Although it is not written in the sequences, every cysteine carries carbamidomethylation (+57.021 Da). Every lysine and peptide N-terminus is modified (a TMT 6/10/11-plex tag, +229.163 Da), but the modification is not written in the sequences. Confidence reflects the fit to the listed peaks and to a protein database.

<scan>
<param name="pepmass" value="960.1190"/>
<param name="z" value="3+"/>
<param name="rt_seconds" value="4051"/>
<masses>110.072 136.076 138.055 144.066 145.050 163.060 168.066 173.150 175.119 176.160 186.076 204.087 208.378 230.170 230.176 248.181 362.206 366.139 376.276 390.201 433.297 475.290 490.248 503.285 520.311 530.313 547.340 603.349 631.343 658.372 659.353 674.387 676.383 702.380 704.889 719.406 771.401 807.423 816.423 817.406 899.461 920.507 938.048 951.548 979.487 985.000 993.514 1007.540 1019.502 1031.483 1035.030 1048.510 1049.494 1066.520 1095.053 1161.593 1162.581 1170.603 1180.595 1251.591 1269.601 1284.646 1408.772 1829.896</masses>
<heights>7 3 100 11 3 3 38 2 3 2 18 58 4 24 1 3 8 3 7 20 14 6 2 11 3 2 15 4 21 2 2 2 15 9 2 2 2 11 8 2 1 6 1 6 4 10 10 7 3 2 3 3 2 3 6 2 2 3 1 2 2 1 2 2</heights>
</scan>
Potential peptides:
- CIQAN[Glycan:HexNAc2Hex3]YSLMENGK - 0.90
Molecular formula: C113[13C]8H198N22[15N]2O51S2
Calculated mass: 2877.3288 Da
Cleavages seen: 12 of 12
Organism: Homo sapiens
Peak assignments: 136.076 is Y immonium, 138.055 is ox HexNAc fragment, 144.066 is ox HexNAc fragment, 168.066 is ox HexNAc-2H2O, 186.076 is ox HexNAc-H2O, 204.087 is ox HexNAc, 230.170 is intact tag, 362.206 is a1+, 366.139 is ox HexHexNAc, 376.276 is y1+, 390.201 is b1+, 433.297 is y2+, 475.290 is a2+, 503.285 is b2+, 530.313 is y3-NH3+, 547.340 is y3+, 603.349 is a3+, 631.343 is b3+, 658.372 is y4-H2O+, 659.353 is y4-NH3+, 674.387 is a4+, 676.383 is y4+, 702.380 is b4+, 807.423 is y5+, 816.423 is b5+, 920.507 is y6+, 979.487 is b6+, 993.514 is Y0++, 1007.540 is y7+, 1048.510 is b7-H2O+, 1049.494 is b7-NH3+, 1066.520 is b7+, 1095.053 is Y1++, 1161.593 is b8-H2O+, 1162.581 is b8-NH3+, 1170.603 is y8+, 1284.646 is y9+

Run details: Taxon: Homo sapiens. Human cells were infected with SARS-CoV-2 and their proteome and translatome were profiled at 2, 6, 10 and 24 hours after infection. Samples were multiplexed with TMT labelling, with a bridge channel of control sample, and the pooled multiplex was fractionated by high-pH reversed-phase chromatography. Sample details: run type: fraction series; material: cells; fraction: 4. Enzymatic digestion was performed using trypsin. Instrument: Q Exactive HF (fragmentation by HCD).